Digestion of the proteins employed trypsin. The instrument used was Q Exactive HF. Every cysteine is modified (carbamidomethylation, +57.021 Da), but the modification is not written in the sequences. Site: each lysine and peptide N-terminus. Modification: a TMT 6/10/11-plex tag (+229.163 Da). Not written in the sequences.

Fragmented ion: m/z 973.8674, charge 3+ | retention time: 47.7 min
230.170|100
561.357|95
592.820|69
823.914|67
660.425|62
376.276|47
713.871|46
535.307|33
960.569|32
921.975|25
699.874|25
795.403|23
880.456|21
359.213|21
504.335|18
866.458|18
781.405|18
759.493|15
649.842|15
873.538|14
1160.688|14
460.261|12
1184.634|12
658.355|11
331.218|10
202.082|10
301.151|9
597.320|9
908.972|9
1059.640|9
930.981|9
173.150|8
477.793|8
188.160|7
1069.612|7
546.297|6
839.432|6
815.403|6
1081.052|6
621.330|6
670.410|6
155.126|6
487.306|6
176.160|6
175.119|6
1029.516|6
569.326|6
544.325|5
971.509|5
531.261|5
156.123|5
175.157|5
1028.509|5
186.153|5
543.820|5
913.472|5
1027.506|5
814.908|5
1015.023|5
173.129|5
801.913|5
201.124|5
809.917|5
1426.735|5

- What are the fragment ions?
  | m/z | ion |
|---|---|
| 376.276 | y1 +K |
| 504.335 | y2 +Q |
| 561.357 | y3 +G |
| 660.425 | y4 +V |
| 759.493 | y5 +V |
| 873.538 | y6 +N |
| 960.569 | y7 +S |
| 1059.640 | y8 +V |
| 1160.688 | y9 +T |
| 359.213 | b1 +E |
| 460.261 | b2 +T |
| 597.320 | b3 +H |
| 477.793 | b4++ +K |
| 1069.612 | b5 +D |
| 535.307 | b5++ |
| 1184.634 | b6 +D |
| 592.820 | b6++ |
| 621.330 | b7++ +G |
| 649.842 | b8++ +G |
| 1426.735 | b9 +Q |
| 713.871 | b9++ |
| 795.403 | b10++ +Y |
| 823.914 | b11++ +G |
| 880.456 | b12++ +I |
| 930.981 | b13++ +T |
| 1081.052 | b16++ +VSN |
| 487.306 | y2-NH3 |
| 544.325 | y3-NH3 |
| 814.908 | b11-H2O++ |
| 815.403 | b11-NH3++ |
| 921.975 | b13-H2O++ |
| 971.509 | b14-H2O++ |
| 1015.023 | b15-H2O++ |
| 331.218 | a1 |
| 569.326 | a3 |
| 173.129 | internal-TV-CO |
| 201.124 | internal-TV |
| 202.082 | internal-SN |
| 301.151 | internal-VSN |
| 230.170 | cleaved tag |

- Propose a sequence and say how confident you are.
  ETHKDDGGQYGITVSNVVGQK
Conf.: 0.99

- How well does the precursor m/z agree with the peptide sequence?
  Since the calculated m/z is 973.8642, the error works out to +3.3 ppm.

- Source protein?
  Titin (Ttn, A2ASS6), residues 25080 to 25100 (not unique: other genes encoding it, 1).